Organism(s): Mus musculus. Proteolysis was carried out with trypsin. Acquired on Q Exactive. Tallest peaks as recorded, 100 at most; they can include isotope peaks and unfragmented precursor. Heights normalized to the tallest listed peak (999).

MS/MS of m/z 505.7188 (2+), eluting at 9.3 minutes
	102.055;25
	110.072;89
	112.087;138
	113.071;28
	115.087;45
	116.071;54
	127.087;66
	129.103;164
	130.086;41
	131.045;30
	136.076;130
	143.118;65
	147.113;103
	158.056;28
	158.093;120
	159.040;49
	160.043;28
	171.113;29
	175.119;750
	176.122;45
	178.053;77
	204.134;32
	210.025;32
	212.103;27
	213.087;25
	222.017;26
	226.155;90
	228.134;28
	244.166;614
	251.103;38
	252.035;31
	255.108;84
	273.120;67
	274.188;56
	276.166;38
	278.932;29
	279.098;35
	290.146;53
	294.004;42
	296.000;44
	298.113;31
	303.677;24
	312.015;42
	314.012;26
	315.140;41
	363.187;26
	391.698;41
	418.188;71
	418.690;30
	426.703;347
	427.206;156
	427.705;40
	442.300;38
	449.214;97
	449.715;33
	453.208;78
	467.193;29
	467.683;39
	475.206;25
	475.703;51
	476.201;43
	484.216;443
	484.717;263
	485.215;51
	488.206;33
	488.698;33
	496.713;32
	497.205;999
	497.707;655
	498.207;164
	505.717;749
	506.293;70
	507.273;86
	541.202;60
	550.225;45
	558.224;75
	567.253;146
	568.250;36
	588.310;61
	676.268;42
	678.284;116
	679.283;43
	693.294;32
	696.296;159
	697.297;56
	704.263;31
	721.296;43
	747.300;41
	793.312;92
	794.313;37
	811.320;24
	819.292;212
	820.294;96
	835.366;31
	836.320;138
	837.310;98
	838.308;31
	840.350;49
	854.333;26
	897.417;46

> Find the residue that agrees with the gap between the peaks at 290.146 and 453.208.
Observed 163.062, residue mass 163.063, matched to tyrosine (Y).

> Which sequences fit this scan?
[Carbamyl]-DRENYDR (prob. 0.90)

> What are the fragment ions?
497.21 p-NH3++, 175.12 y1, 505.72 p++, 497.71 p-NH3++ iso1, 426.70 y6++, 819.29 b6-NH3, 498.21 p-NH3++ iso2, 696.30 y5, 427.21 y6++ iso1, 567.25 y4, 836.32 b6, 112.09 R-NH3 immonium, 136.08 Y immonium, 158.09 y1-NH3, 678.28 y5-H2O, 820.29 b6-NH3 iso1, 453.21 y3, 558.22 b4, 418.19 y6-NH3++, 273.12 y2-NH3, 541.20 b4-NH3, 697.30 y5 iso1, 290.15 y2, 159.04 b1, 550.23 y4-NH3, 176.12 y1 iso1, 721.30 b5, 679.28 y5-H2O iso1, 315.14 b2, 427.71 y6++ iso2, 251.10 int. YD-CO, 279.10 int. YD, 693.29 a5, 496.71 p-H2O++, 298.11 b2-NH3, 835.37 y6-NH3, 704.26 b5-NH3, 418.69 y6-NH3++ iso1, 131.05 a1, 102.06 E immonium

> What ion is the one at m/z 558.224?
It is b4 at m/z 558.224: the first 4 residues (DREN), charge 1+.

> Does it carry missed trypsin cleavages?
After R2; 1 in total.